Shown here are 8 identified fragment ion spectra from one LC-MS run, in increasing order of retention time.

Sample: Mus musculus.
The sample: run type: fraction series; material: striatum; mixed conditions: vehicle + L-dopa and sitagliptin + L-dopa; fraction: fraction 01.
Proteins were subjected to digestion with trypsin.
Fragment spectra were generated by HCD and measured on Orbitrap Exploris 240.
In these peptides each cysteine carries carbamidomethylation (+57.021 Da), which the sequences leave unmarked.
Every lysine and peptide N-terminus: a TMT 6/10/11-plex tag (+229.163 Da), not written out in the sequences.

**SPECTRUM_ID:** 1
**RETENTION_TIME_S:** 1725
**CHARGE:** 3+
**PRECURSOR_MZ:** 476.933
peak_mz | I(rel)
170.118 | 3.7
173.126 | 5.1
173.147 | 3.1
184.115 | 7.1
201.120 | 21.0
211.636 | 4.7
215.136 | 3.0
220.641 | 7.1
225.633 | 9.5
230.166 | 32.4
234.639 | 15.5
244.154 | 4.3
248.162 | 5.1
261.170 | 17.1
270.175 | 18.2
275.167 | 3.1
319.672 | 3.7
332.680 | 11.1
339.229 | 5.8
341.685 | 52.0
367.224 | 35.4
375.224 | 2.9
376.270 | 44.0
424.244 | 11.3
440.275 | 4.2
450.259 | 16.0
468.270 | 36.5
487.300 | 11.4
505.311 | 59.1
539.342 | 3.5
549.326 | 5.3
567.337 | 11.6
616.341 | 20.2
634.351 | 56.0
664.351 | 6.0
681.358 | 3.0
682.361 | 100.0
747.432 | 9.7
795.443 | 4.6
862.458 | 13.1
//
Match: HTVDIEEK
Estimated probability: 99%
Calculated mass: 1427.8026 Da | Explained intensity: 88% | Measured neutral mass: 1427.777 Da
Matched peaks: 682.361 b4 | 505.311 y2 | 634.351 y3 | 341.685 b4^2 | 376.270 y1 | 468.270 b2 | 367.224 b1 | 230.166 tag ion | 201.120 int. TV | 616.341 y3-H2O | 450.259 b2-H2O | 234.639 b2^2 | 862.458 y5 | 567.337 b3 | 487.300 y2-H2O | 332.680 b4-H2O^2 | 747.432 y4 | 225.633 b2-H2O^2 | 184.115 b1^2 | 664.351 b4-H2O | 339.229 a1 | 549.326 b3-H2O | 173.126 int. TV-CO | 795.443 b5 | 244.154 y2-H2O^2 | 440.275 a2 | 539.342 a3 | 275.167 b3-H2O^2

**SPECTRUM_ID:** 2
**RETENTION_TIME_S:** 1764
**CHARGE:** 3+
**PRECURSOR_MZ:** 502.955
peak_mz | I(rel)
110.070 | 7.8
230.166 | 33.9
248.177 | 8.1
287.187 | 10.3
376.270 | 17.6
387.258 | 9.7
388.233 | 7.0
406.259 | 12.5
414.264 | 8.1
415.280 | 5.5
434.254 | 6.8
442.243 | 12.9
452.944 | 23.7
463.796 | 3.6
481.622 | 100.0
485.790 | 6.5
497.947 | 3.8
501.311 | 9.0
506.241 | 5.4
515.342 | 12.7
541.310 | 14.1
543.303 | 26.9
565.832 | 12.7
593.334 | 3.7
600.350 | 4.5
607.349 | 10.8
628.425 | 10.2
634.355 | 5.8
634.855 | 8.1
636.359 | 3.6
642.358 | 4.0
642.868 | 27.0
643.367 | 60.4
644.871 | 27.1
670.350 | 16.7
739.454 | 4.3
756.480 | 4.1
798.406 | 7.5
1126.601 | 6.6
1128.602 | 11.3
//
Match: M[Oxidation]EVEQLRK
Estimated probability: 90%
Calculated mass: 1505.8641 Da | Explained intensity: 46% | Measured neutral mass: 1505.843 Da
Matched peaks: 481.622 parent-CH4SO^3 | 230.166 tag ion | 376.270 y1 | 670.350 b4-CH4SO | 541.310 b3-CH4SO | 442.243 b2-CH4SO | 515.342 y2-NH3 | 565.832 y7^2 | 628.425 y3-NH3 | 387.258 y4^2 | 501.311 y6^2 | 798.406 b5-CH4SO | 506.241 b2 | 756.480 y4-NH3

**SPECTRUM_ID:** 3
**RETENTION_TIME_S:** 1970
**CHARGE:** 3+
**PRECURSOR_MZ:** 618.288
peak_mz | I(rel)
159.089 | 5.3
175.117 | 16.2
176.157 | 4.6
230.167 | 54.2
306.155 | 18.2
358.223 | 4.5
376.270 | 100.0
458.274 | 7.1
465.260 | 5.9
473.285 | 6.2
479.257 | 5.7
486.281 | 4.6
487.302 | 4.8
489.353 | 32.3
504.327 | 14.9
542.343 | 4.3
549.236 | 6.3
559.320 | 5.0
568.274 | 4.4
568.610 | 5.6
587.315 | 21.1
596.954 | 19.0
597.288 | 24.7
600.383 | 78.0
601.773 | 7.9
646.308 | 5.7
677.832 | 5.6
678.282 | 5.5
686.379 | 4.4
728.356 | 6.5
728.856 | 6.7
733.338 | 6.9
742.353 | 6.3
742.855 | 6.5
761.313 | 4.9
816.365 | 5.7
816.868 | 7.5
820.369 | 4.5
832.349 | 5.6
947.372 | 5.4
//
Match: VEEVRDAM[Oxidation]ENEMR
Estimated probability: 99%
Calculated mass: 1851.8658 Da | Explained intensity: 37% | Measured neutral mass: 1851.842 Da
Matched peaks: 230.167 tag ion | 597.288 parent-CH4SO^3 iso1 | 587.315 b3 | 596.954 parent-CH4SO^3 | 306.155 y2 | 175.117 y1 | 458.274 b2 | 549.236 y4 | 479.257 b6^2 | 832.349 y7-CH4SO | 678.282 y5 | 947.372 y8-CH4SO | 559.320 a3 | 761.313 y6-CH4SO | 686.379 b4

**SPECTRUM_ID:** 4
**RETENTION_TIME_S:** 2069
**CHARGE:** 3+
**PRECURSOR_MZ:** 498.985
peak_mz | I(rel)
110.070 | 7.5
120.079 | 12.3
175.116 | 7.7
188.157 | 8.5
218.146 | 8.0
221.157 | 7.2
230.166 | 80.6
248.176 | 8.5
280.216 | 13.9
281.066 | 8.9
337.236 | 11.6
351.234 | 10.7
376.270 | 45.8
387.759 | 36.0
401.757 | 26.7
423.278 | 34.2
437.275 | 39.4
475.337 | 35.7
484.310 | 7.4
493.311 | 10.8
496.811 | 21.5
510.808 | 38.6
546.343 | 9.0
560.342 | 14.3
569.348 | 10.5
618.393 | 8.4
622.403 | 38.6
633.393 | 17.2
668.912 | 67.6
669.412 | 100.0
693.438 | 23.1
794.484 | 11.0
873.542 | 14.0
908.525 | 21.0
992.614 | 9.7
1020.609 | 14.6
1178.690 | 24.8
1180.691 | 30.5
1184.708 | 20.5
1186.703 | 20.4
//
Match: KNTAFVK
Estimated probability: 99%
Calculated mass: 1493.9538 Da | Explained intensity: 48% | Measured neutral mass: 1493.933 Da
Matched peaks: 230.166 tag ion | 376.270 y1 | 437.275 b4^2 | 510.808 b5^2 | 622.403 y3 | 475.337 y2 | 401.757 b3^2 | 693.438 y4 | 908.525 y6 | 1020.609 b5 | 560.342 b6^2 | 873.542 b4 | 120.079 F immonium | 794.484 y5 | 493.311 parent-NH3^3 | 351.234 b2^2 | 992.614 a5

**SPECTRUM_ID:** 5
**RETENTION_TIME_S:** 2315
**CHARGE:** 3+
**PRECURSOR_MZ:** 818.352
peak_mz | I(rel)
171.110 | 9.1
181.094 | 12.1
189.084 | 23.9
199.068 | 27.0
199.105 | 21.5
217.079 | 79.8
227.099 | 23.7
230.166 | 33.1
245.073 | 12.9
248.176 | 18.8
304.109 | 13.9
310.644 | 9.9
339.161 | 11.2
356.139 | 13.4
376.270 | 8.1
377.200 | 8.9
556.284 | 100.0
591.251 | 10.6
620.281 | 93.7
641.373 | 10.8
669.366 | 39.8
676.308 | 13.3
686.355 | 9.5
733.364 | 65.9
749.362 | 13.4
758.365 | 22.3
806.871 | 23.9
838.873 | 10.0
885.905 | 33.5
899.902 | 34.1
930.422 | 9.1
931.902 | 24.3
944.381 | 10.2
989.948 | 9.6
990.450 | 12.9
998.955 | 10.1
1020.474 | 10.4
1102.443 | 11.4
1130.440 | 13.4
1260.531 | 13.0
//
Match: M[Oxidation]QDIPEETESRDGEPTASES
Estimated probability: 90%
Calculated mass: 2452.0750 Da | Explained intensity: 53% | Measured neutral mass: 2452.034 Da
Matched peaks: 556.284 b3-CH4SO | 620.281 b3 | 217.079 y2-H2O | 733.364 b4 | 669.366 b4-CH4SO | 230.166 tag ion | 931.902 b14^2 | 304.109 y3-H2O | 356.139 int. PEE | 591.251 y6 | 838.873 b12^2 | 377.200 b1

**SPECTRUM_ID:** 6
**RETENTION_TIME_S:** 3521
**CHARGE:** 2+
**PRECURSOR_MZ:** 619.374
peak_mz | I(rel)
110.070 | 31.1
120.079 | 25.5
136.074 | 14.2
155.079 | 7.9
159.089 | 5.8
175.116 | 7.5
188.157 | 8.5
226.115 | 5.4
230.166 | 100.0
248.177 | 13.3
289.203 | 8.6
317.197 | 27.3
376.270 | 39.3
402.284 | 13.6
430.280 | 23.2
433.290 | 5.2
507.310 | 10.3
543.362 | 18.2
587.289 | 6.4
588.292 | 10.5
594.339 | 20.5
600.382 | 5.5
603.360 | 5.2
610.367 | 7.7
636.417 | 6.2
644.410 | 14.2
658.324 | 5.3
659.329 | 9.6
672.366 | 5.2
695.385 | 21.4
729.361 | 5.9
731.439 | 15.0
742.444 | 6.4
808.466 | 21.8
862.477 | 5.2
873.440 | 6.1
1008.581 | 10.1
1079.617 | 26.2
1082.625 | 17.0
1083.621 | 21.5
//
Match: SILTSMK
Estimated probability: 99%
Calculated mass: 1236.7517 Da | Explained intensity: 56% | Measured neutral mass: 1236.733 Da
Matched peaks: 230.166 tag ion | 376.270 y1 | 317.197 b1 | 430.280 b2 | 808.466 y5 | 695.385 y4 | 594.339 y3 | 543.362 b3 | 731.439 b5 | 644.410 b4 | 402.284 a2 | 507.310 y2 | 289.203 a1 | 610.367 parent-H2O^2 | 862.477 b6

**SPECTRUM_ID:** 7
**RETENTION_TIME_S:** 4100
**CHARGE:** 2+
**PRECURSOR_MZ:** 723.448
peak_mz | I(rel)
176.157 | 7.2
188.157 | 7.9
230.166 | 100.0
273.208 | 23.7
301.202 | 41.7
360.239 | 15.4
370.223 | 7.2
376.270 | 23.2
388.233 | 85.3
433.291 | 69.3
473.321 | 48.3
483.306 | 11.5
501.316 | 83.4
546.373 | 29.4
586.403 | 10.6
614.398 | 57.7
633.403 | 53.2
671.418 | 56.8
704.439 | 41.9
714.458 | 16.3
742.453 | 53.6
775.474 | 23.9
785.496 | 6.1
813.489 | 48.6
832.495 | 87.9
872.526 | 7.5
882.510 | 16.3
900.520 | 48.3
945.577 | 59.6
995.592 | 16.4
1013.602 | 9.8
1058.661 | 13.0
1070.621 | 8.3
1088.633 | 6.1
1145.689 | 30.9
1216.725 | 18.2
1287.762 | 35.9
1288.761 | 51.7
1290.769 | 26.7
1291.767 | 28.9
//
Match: ASILGAASIGK
Estimated probability: 99%
Calculated mass: 1444.9019 Da | Explained intensity: 87% | Measured neutral mass: 1444.881 Da
Matched peaks: 230.166 tag ion | 832.495 y7 | 388.233 b2 | 501.316 b3 | 433.291 y2 | 945.577 y8 | 614.398 b4 | 671.418 b5 | 742.453 b6 | 633.403 y4 | 813.489 b7 | 900.520 b8 | 473.321 a3 | 704.439 y5 | 301.202 b1 | 1145.689 y10 | 546.373 y3 | 775.474 y6 | 273.208 a1 | 376.270 y1 | 995.592 b9-H2O | 714.458 a6 | 882.510 b8-H2O | 360.239 a2 | 1058.661 y9 | 483.306 b3-H2O | 586.403 a4 | 1013.602 b9 | 1070.621 b10 | 872.526 a8 | 370.223 b2-H2O | 785.496 a7

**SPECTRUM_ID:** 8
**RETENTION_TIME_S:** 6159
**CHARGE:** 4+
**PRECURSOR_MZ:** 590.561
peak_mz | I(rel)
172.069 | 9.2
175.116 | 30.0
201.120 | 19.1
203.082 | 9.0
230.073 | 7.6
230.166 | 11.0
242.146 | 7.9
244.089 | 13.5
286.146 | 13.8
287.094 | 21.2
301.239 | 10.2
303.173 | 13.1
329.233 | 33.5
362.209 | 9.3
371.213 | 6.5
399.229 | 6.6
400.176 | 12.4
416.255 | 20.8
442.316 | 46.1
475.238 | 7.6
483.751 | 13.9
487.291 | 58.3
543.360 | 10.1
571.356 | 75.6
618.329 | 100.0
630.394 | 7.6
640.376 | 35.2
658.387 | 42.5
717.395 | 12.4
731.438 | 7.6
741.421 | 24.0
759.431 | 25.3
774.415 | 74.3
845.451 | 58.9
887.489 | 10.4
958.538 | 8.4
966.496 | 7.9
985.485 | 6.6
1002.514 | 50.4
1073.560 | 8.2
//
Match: VIESTQDLGNDLAGVMALQR
Estimated probability: 99%
Calculated mass: 2358.2416 Da | Explained intensity: 93% | Measured neutral mass: 2358.215 Da
Matched peaks: 618.329 y5 | 571.356 b3 | 774.415 y7 | 845.451 y8 | 487.291 y4 | 1002.514 b7 | 442.316 b2 | 658.387 b4 | 640.376 b4-H2O | 329.233 b1 | 175.116 y1 | 759.431 b5 | 741.421 b5-H2O | 287.094 int. GND | 416.255 y3 | 286.146 y2-NH3 | 244.089 int. QD | 303.173 y2 | 400.176 int. DLGN | 717.395 y6 | 230.166 tag ion | 887.489 b6 | 301.239 a1 | 543.360 a3 | 172.069 int. GN | 203.082 int. MA | 958.538 y9 | 1073.560 y10 | 242.146 int. LQ | 630.394 a4 | 731.438 a5 | 230.073 int. ND | 399.229 y3-NH3 | 985.485 b7-NH3